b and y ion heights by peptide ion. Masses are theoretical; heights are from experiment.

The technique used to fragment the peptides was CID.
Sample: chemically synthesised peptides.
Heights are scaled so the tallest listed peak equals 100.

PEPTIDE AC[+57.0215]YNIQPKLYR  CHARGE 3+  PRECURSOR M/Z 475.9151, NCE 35
- 232.075:14 (b2)
- 338.711:2 (y5^2+)
- 395.138:2 (b3)
- 402.740:2 (y6^2+)
- 459.282:2 (y7^2+)
- 516.303:16 (y8^2+)
- 597.835:100 (y9^2+)
- 622.265:1 (b5)
- 676.414:1 (y5)
- 677.850:8 (y10^2+)

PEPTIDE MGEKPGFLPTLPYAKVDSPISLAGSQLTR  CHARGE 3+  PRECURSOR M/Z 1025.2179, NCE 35
- 318.112:2 (b3)
- 430.720:2 (b8^2+)
- 446.207:3 (b4)
- 517.309:2 (y4)
- 543.260:3 (b5)
- 571.830:1 (y11^2+)
- 586.313:1 (b11^2+)
- 600.281:2 (b6)
- 604.341:3 (y5)
- 661.363:10 (y6)
- 672.859:1 (y13^2+)
- 716.371:4 (b13^2+)
- 722.394:1 (y14^2+)
- 732.400:13 (y7)
- 747.349:7 (b7)
- 751.889:1 (b14^2+)
- 786.441:3 (y15^2+)
- 815.937:4 (b15^2+)
- 821.960:4 (y16^2+)
- 845.484:6 (y8)
- 860.433:20 (b8)
- 865.471:15 (b16^2+)
- 922.984:39 (b17^2+)
- 932.516:12 (y9)
- 952.018:19 (y18^2+)
- 957.486:5 (b9)
- 966.500:15 (b18^2+)
- 1008.560:8 (y19^2+)
- 1045.600:2 (y10)
- 1058.534:7 (b10)
- 1059.084:6 (y20^2+)
- 1071.569:8 (b20^2+)
- 1107.610:27 (y21^2+)
- 1115.085:3 (b21^2+)
- 1142.653:30 (y11)
- 1164.152:11 (y22^2+)
- 1171.618:18 (b11)
- 1207.145:3 (b23^2+)
- 1229.685:27 (y12)
- 1235.656:3 (b24^2+)
- 1237.686:5 (y23^2+)
- 1266.197:4 (y24^2+)
- 1279.172:2 (b25^2+)
- 1314.723:100 (y25^2+)
- 1343.201:2 (b26^2+)
- 1344.712:25 (y13)
- 1378.771:2 (y26^2+)
- 1399.744:6 (b27^2+)
- 1431.734:2 (b13)
- 1443.780:10 (y14)
- 1502.771:5 (b14)
- 1571.875:3 (y15)
- 1630.866:1 (b15)
- 1903.028:3 (y18)

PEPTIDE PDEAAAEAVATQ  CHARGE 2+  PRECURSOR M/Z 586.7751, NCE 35
- 213.087:2 (b2)
- 248.124:11 (y2)
- 319.161:39 (y3)
- 342.130:2 (b3)
- 413.167:5 (b4)
- 418.230:33 (y4)
- 484.204:19 (b5)
- 489.267:58 (y5)
- 555.241:45 (b6)
- 618.309:34 (y6)
- 684.284:66 (b7)
- 689.346:16 (y7)
- 755.321:38 (b8)
- 760.384:8 (y8)
- 831.421:5 (y9)
- 854.389:100 (b9)
- 925.426:19 (b10)
- 1026.474:26 (b11)